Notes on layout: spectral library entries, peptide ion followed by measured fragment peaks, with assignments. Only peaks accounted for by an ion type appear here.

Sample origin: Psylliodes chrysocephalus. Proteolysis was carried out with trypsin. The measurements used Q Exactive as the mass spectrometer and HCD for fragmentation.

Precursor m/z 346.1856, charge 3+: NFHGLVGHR
72.0815 (41)[V immonium] 86.0970 (100)[L/I immonium]
87.0560 (8)[a1] 110.0715 (72)[H immonium]
120.0810 (59)[F immonium] 156.5924 (7)[y2(2+)]
158.0917 (8)[y1-NH3] 175.1191 (58)[y1]
185.1045 (6)[y3(2+)] 234.1237 (10)[a2]
234.6376 (6)[y4(2+)] 259.1459 (9)[y7(3+)]
312.1740 (7)[y2] 369.1984 (54)[y3]
388.2185 (9)[y7(2+)] 456.1983 (5)[b4]
468.2668 (7)[y4] 569.2793 (5)[b5]
638.3712 (22)[y6]
Confidence in the match: 95%

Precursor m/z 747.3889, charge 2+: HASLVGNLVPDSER
110.0716 (47)[H immonium] 175.1187 (24)[y1]
181.1085 (27)[a2] 209.1034 (100)[b2]
278.1229 (9)[b3-H2O] 296.1351 (20)[b3]
381.2231 (4)[a4] 391.1962 (33)[y3]
409.2173 (22)[b4] 480.2897 (11)[a5]
490.2751 (3)[b5-H2O] 508.2894 (27)[b5]
565.3101 (3)[b6] 586.2444 (7)[y5-NH3]
603.2737 (48)[y5] 679.3524 (3)[b7]
702.3418 (15)[y6] 738.3862 (35)[prec-H2O(2+)]
792.4395 (12)[b8] 815.4225 (9)[y7]
891.5084 (17)[b9] 929.4634 (7)[y8]
986.4904 (55)[y9] 1085.5615 (30)[y10]
1198.6475 (16)[y11] 1267.6528 (3)[y12-H2O]
1285.6783 (63)[y12] 1356.7102 (18)[y13]
Confidence in the match: 99%

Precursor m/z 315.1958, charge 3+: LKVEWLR
72.0814 (14)[V immonium] 84.0449 (3)[E-H2O immonium]
84.0813 (32)[K-NH3 immonium] 86.0970 (100)[L/I immonium]
102.0555 (4)[E immonium] 158.0928 (3)[y1-NH3]
159.0917 (20)[W immonium] 175.1189 (37)[y1]
229.1314 (7)[y3-NH3(2+)] 242.1863 (4)[b2]
271.1766 (6)[y2-NH3] 288.2028 (49)[y2]
341.2547 (2)[b3] 357.2134 (2)[internal KVE]
406.7411 (7)[y6-H2O(2+)] 407.2353 (13)[y6-NH3(2+)]
415.7473 (23)[y6(2+)] 474.2816 (19)[y3]
543.2945 (2)[internal KVEW] 585.3137 (6)[y4-H2O]
603.3256 (15)[y4] 684.3864 (1)[y5-H2O]
702.3930 (11)[y5]
Confidence in the match: 99%

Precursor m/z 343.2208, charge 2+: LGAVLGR
72.0814 (19)[V immonium] 86.0970 (100)[L/I immonium]
112.0874 (1)[R-NH3 immonium] 143.1177 (7)[a2]
158.0930 (2)[y1-NH3] 171.1128 (13)[b2]
175.1190 (13)[y1] 232.1410 (3)[y2]
242.1497 (5)[b3] 313.2245 (2)[a4]
341.2187 (2)[b4] 345.2242 (9)[y3]
444.2935 (5)[y4] 515.3296 (7)[y5]
572.3520 (17)[y6]
Confidence in the match: 99%